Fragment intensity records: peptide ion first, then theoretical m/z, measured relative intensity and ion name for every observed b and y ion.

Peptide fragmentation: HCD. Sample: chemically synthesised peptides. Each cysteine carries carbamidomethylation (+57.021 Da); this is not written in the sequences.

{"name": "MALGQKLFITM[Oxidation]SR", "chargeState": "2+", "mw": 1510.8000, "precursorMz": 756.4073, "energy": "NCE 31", "peakList": [[175.119,176,"y1"],[203.085,823,"b2"],[262.151,118,"y2"],[316.169,294,"b3"],[373.190,176,"b4"],[409.186,118,"y3"],[501.249,235,"b5"],[506.286,118,"y8^2"],[510.234,411,"y4"],[598.826,294,"y10^2"],[629.344,176,"b6"],[655.368,588,"y11^2"],[690.887,294,"y12^2"],[742.428,411,"b7"],[770.387,999,"y6"],[883.471,940,"y7"],[889.496,176,"b8"],[1002.581,118,"b9"],[1011.566,529,"y8"],[1139.624,118,"y9"],[1196.646,294,"y10"],[1309.730,59,"y11"]]}

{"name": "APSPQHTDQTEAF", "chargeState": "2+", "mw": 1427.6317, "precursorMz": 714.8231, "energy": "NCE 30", "peakList": [[166.086,929,"y1"],[169.097,340,"b2"],[237.123,749,"y2"],[256.129,350,"b3"],[366.166,70,"y3"],[417.691,70,"b8^2"],[481.241,110,"b5"],[481.720,320,"b9^2"],[532.244,380,"b10^2"],[596.765,999,"b11^2"],[618.299,240,"b6"],[632.284,240,"b12^2"],[679.305,100,"y12^2"],[719.347,90,"b7"],[834.374,230,"b8"],[948.406,50,"y8"],[962.433,400,"b9"],[1063.480,230,"b10"],[1076.464,40,"y9"],[1173.517,90,"y10"],[1192.523,380,"b11"],[1260.549,70,"y11"],[1263.560,140,"b12"]]}

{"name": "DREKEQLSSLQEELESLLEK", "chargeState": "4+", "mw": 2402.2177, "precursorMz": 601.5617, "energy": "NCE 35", "peakList": [[147.113,290,"y1"],[201.093,10,"b3^2"],[272.135,40,"b2"],[276.155,350,"y2"],[359.703,10,"y6^2"],[389.239,430,"y3"],[393.691,30,"b6^2"],[401.178,50,"b3"],[438.893,30,"b11^3"],[450.233,110,"b7^2"],[481.907,60,"b12^3"],[493.749,120,"b8^2"],[502.324,190,"y4"],[524.922,20,"b13^3"],[529.273,130,"b4"],[537.265,619,"b9^2"],[562.616,20,"b14^3"],[589.356,849,"y5"],[593.807,649,"b10^2"],[657.836,559,"b11^2"],[718.398,999,"y6"],[722.357,519,"b12^2"],[786.374,90,"b6"],[786.879,500,"b13^2"],[831.482,629,"y7"],[843.421,40,"b14^2"],[899.458,90,"b7"],[960.525,180,"y8"],[986.490,50,"b8"],[1073.522,60,"b9"],[1089.567,160,"y9"],[1186.606,30,"b10"]]}

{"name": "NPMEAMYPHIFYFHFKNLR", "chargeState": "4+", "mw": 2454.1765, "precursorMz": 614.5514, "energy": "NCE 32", "peakList": [[175.119,161,"y1"],[212.103,143,"b2"],[288.203,18,"y2"],[339.208,143,"y5^2"],[343.143,89,"b3"],[402.246,107,"y3"],[407.738,161,"y6^2"],[481.272,107,"y7^2"],[507.942,232,"y11^3"],[530.341,268,"y4"],[540.293,553,"y12^3"],[543.223,18,"b5"],[562.804,107,"y8^2"],[594.647,196,"y13^3"],[636.338,482,"y9^2"],[638.328,143,"y14^3"],[662.007,178,"y15^3"],[677.409,410,"y5"],[692.880,500,"y10^2"],[705.021,125,"y16^3"],[748.701,36,"y17^3"],[761.409,339,"y11^2"],[809.936,999,"y12^2"],[814.468,196,"y6"],[891.467,178,"y13^2"],[956.988,89,"y14^2"],[961.537,107,"y7"],[992.506,125,"y15^2"],[1057.027,36,"y16^2"],[1124.600,89,"y8"],[1271.668,161,"y9"],[1384.752,36,"y10"]]}

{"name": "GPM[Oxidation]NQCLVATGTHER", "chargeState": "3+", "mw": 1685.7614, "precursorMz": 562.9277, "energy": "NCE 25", "peakList": [[300.148,62,"y5^2"],[302.117,62,"b3"],[350.672,250,"y6^2"],[386.191,312,"y7^2"],[416.160,62,"b4"],[435.725,187,"y8^2"],[441.220,62,"y3"],[542.268,312,"y4"],[572.282,187,"y10^2"],[599.290,500,"y5"],[636.312,125,"y11^2"],[693.333,437,"y12^2"],[700.337,624,"y6"],[704.249,312,"b6"],[766.851,250,"y13^2"],[771.374,999,"y7"],[817.333,437,"b7"],[870.443,312,"y8"],[916.402,125,"b8"],[987.439,62,"b9"]]}

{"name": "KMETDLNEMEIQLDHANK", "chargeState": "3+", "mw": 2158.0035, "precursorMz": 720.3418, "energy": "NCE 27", "peakList": [[147.113,136,"y1"],[235.130,45,"y4^2"],[260.143,91,"b2"],[261.156,227,"y2"],[332.193,227,"y3"],[349.185,91,"y6^2"],[389.185,136,"b3"],[413.214,182,"y7^2"],[416.697,91,"b7^2"],[469.252,454,"y4"],[469.756,409,"y8^2"],[481.218,363,"b8^2"],[490.233,45,"b4"],[534.278,136,"y9^2"],[546.739,91,"b9^2"],[584.279,545,"y5"],[599.798,182,"y10^2"],[605.260,272,"b5"],[611.260,227,"b10^2"],[664.319,91,"y11^2"],[667.802,45,"b11^2"],[697.363,863,"y6"],[718.344,363,"b6"],[777.883,136,"y13^2"],[825.421,999,"y7"],[832.387,363,"b7"],[835.396,91,"y14^2"],[885.920,182,"y15^2"],[914.416,91,"b15^2"],[938.505,681,"y8"],[949.935,91,"b16^2"],[950.441,454,"y16^2"],[961.430,999,"b8"],[1006.956,182,"b17^2"],[1015.962,454,"y17^2"],[1067.548,500,"y9"],[1092.470,318,"b9"],[1198.589,227,"y10"],[1221.513,726,"b10"],[1327.631,91,"y11"],[1334.597,182,"b11"],[1441.674,45,"y12"]]}

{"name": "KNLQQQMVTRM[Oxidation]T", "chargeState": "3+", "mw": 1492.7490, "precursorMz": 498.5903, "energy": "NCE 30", "peakList": [[120.066,80,"y1"],[242.648,90,"b4^2"],[243.145,60,"b2"],[262.628,20,"y4^2"],[267.101,30,"y2"],[306.677,310,"b5^2"],[312.163,40,"y5^2"],[356.229,160,"b3"],[370.706,160,"b6^2"],[423.202,130,"y3"],[436.226,30,"b7^2"],[484.288,280,"b4"],[524.250,999,"y4"],[612.346,220,"b5"],[614.335,30,"b10^2"],[623.318,919,"y5"],[740.405,320,"b6"],[754.359,539,"y6"],[871.445,100,"b7"],[882.417,110,"y7"]]}

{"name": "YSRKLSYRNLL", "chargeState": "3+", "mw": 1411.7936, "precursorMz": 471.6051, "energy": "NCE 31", "peakList": [[132.102,360,"y1"],[245.186,40,"y2"],[251.103,50,"b2"],[268.153,30,"b4^2"],[324.695,390,"b5^2"],[368.211,70,"b6^2"],[407.204,50,"b3"],[515.330,100,"y4"],[527.793,80,"b8^2"],[535.299,210,"b4"],[581.856,120,"y9^2"],[584.815,679,"b9^2"],[625.372,999,"y10^2"],[641.357,460,"b10^2"],[648.383,50,"b5"],[678.393,230,"y5"],[765.425,450,"y6"],[878.509,50,"y7"]]}

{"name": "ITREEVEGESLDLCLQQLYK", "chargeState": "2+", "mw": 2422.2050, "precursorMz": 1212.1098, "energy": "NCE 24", "peakList": [[147.113,110,"y1"],[310.176,480,"y2"],[423.260,330,"y3"],[551.319,290,"y4"],[629.325,190,"b5"],[679.377,180,"y5"],[679.825,50,"b12^2"],[728.394,150,"b6"],[792.461,150,"y6"],[857.436,509,"b7"],[914.458,60,"b8"],[936.954,120,"b16^2"],[952.492,250,"y7"],[1000.983,370,"b17^2"],[1043.500,430,"b9"],[1057.525,440,"b18^2"],[1065.576,859,"y8"],[1130.532,170,"b10"],[1139.057,270,"b19^2"],[1155.568,60,"y19^2"],[1180.603,220,"y9"],[1243.616,290,"b11"],[1358.643,999,"b12"],[1380.719,160,"y11"],[1471.728,320,"b13"],[1566.783,280,"y13"],[1631.758,110,"b14"],[1695.826,80,"y14"],[1744.842,160,"b15"],[1794.894,50,"y15"],[1872.901,170,"b16"]]}

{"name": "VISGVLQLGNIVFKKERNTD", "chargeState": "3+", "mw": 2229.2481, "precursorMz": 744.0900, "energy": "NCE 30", "peakList": [[134.045,20,"y1"],[213.160,340,"b2"],[235.092,10,"y2"],[300.192,50,"b3"],[357.213,170,"b4"],[456.282,90,"b5"],[505.237,50,"y4"],[519.272,10,"y8^2"],[568.807,20,"y9^2"],[569.366,10,"b6"],[625.349,20,"y10^2"],[634.279,50,"y5"],[682.370,30,"y11^2"],[697.424,10,"b7"],[710.881,230,"y12^2"],[762.374,80,"y6"],[767.423,380,"y13^2"],[831.452,270,"y14^2"],[887.994,509,"y15^2"],[890.469,60,"y7"],[937.528,50,"y16^2"],[966.039,130,"y17^2"],[1009.555,999,"y18^2"],[1037.537,70,"y8"],[1066.097,30,"y19^2"],[1136.606,70,"y9"],[1249.690,20,"y10"],[1363.733,10,"y11"],[1420.754,70,"y12"],[1533.838,30,"y13"]]}

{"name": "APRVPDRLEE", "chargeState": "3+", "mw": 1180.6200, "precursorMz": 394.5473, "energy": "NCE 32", "peakList": [[148.060,130,"y1"],[163.103,20,"b3^2"],[325.198,70,"b3"],[379.688,40,"y6^2"],[396.727,170,"b7^2"],[424.267,60,"b4"],[453.269,40,"b8^2"],[507.272,100,"y8^2"],[517.791,140,"b9^2"],[546.288,450,"y4"],[555.799,999,"y9^2"],[636.346,30,"b6"],[661.315,90,"y5"],[758.368,160,"y6"],[857.436,50,"y7"]]}

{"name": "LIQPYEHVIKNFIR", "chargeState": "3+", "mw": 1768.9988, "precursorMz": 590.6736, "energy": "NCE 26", "peakList": [[175.119,20,"y1"],[227.175,150,"b2"],[355.234,90,"b3"],[513.814,40,"y8^2"],[549.314,20,"y4"],[578.335,30,"y9^2"],[659.867,40,"y10^2"],[677.409,30,"y5"],[708.393,999,"y11^2"],[772.423,180,"y12^2"],[790.493,40,"y6"],[828.965,40,"y13^2"],[889.562,20,"y7"],[1026.621,20,"y8"]]}